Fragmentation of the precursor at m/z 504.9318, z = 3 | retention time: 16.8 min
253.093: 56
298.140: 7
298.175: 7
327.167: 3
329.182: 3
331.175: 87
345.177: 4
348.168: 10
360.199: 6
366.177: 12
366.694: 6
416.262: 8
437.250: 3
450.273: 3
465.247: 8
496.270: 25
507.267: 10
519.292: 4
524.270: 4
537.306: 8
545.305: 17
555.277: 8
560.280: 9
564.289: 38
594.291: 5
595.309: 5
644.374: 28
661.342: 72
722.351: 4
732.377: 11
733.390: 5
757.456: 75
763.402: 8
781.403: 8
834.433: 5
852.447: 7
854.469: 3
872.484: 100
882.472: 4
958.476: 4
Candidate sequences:
#1 EKPLSPEAPGFQGR (0.90)
PTMs: none
Molecular formula: C67H105N19O21
Cleavages seen: 6 of 13
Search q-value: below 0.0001
Species: Myxococcus xanthus
Ions assigned:
  298.140 int PEA
  298.175 int PLS
  331.175 y6 2+
  360.199 y3
  366.694 y7 2+
  450.273 b4-H2O
  507.267 y4
  524.270 int PLSPE
  537.306 b5-H2O
  564.289 y5
  595.309 int PLSPEA
  661.342 y6
  732.377 y7
  763.402 b7-H2O
  781.403 b7
  834.433 b8-H2O
  852.447 b8
  958.476 y9
Likely co-fragmented peptide: HDLVEQLR (2+), giving b2 253.093, b3 366.177, y3 416.262, b4 465.247, y4 545.305, b5 594.291, y5 644.374, b6 722.351, y6 757.456, y7 872.484

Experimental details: The origin of the sample is Myxococcus xanthus DK 1622. Recorded for this sample: strain: DK1622 background; material: cells. Proteins were proteolysed with trypsin. MS/MS on Orbitrap Exploris 480, fragmentation by HCD.